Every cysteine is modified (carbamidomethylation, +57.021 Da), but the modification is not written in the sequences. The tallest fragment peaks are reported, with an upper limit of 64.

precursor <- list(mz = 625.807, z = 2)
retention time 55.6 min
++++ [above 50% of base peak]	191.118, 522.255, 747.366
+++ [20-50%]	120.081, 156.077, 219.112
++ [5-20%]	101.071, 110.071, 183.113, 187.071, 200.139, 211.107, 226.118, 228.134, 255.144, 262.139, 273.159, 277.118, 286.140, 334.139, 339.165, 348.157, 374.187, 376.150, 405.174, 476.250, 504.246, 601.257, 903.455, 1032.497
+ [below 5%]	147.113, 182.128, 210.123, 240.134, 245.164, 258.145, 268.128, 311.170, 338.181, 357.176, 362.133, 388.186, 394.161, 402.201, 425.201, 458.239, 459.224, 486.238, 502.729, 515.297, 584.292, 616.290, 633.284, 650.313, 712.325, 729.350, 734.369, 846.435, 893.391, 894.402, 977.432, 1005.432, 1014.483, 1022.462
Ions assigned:
- 147.113: y1+
- 262.139: y2+
- 425.201: y3+
- 522.255: y4+
- 650.313: y5+
- 747.366: y6+
- 374.187: y6++
- 846.435: y7+
- 903.455: y8+
- 1032.497: y9+
- 219.112: b2+
- 348.157: b3+
- 405.174: b4+
- 504.246: b5+
- 729.350: b7+
- 633.284: y5-NH3+
- 1014.483: y9-H2O+
- 486.238: b5-H2O+
- 712.325: b7-NH3+
- 191.118: a2+
- 476.250: a5+
- 187.071: int EG
- 226.118: int PQ
- 268.128: int EGV-H2O
- 277.118: int FE
- 286.140: int EGV
- 334.139: int FEG
- 376.150: int PYD
- 601.257: int PQPYD
- 101.071: immonium Q
- 120.081: immonium F
Proposed peptide: AFEGVPQPYDK
Confidence in the match: 99%
Theoretical neutral mass: 1249.5979 Da
Explained intensity: 76%
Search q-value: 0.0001
Protein: Ribosomal protein L13a (AXG93_1193s1060, A0A176WL93)
Location: 79-89
Taxon: Marchantia polymorpha
Order not shown by the fragments: A1-F2

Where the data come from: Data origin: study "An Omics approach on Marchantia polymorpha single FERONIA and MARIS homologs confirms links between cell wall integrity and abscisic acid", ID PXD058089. Sampled organism(s): Marchantia polymorpha. Sample details: run type: fraction series; material: thallus with rhizoids; pooled conditions: Tak-1, Tak-2, Mpfer-1, Mpmri-1; extract: strong cation exchange fractionation; fraction: SCX fraction 5. The peptides come from proteins digested with trypsin. The instrument in this experiment was Q Exactive Plus; ions were fragmented by HCD.